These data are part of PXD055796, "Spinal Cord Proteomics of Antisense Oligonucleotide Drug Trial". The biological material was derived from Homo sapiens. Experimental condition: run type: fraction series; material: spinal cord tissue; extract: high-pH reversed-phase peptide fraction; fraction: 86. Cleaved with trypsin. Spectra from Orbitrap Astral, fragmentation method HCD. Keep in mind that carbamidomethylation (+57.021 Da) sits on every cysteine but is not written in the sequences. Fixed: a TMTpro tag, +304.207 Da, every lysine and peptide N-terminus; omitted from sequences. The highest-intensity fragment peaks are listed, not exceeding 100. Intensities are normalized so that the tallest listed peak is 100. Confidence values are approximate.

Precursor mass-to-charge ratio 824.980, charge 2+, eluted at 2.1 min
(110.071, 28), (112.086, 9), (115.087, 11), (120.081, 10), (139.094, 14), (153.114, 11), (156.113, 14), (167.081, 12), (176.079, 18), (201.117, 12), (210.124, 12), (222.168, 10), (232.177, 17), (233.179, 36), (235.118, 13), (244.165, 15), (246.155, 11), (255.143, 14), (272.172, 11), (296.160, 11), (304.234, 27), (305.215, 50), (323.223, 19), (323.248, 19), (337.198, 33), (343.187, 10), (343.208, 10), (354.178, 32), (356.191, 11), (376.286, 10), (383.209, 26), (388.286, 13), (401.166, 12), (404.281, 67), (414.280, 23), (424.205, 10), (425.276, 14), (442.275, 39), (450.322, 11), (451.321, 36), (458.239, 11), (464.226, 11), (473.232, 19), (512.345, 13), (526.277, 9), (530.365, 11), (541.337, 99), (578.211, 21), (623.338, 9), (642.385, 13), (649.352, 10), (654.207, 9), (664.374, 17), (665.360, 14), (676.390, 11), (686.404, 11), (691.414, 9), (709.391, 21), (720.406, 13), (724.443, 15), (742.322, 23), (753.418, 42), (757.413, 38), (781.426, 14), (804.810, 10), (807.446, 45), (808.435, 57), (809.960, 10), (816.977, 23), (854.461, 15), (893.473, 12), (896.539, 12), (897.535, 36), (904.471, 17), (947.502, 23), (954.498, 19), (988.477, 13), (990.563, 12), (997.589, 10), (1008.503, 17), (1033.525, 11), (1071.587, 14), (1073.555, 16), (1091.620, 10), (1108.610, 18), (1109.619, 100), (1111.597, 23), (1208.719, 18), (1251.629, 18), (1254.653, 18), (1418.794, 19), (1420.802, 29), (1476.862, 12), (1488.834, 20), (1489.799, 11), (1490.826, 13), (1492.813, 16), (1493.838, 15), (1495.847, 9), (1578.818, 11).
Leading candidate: VHPDTGISSK 99%
Chemical formula: C60[13C]14H123N15[15N]4O22 | Theoretical neutral mass: 1647.9441 Da | Intensity explained: 22% | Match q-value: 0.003 | Precursor neutral mass: 1647.945 Da | Peptide ends: one end was not made by the enzyme | Stretches of unproven order: P3-D4, G6-S8
Peak identities: 110.071 -> imm. H, 305.215 -> intact tag, 376.286 -> a1, 404.281 -> b1, 451.321 -> y1, 541.337 -> b2, 623.338 -> y9^2, 753.418 -> b4, 854.461 -> b5, 893.473 -> b6-18, 896.539 -> y6, 1108.610 -> y8, 1111.597 -> b8